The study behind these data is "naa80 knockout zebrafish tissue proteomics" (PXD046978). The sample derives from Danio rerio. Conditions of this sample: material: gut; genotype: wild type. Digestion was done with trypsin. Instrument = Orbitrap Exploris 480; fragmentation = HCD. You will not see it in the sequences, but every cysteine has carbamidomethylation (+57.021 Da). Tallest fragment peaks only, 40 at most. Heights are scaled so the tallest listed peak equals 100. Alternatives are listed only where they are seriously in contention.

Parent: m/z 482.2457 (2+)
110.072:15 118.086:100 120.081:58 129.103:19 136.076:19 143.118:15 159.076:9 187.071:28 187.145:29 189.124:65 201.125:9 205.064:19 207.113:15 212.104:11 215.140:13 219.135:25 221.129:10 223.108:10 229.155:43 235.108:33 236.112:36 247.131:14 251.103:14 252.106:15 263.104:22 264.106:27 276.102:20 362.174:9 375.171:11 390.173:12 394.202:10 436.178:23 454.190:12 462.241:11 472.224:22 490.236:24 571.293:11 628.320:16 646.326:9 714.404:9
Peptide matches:
* TIM[Oxidation]GAVGEAV, 99%
Chemical formula: C40H70N10O15S; Precursor error: +2.7 ppm; Bond coverage: 6 of 9; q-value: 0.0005; Protein's organism: Danio rerio
Annotation: 118.09 y1+, 189.12 y2+, 215.14 b2+, 362.17 b3+, 490.24 b5+, 646.33 b7+, 472.22 b5-H2O+, 571.29 b6-H2O+, 628.32 b7-H2O+, 187.15 a2+, 462.24 a5+, 276.10 M[Oxidation]GA internal, 375.17 M[Oxidation]GAV internal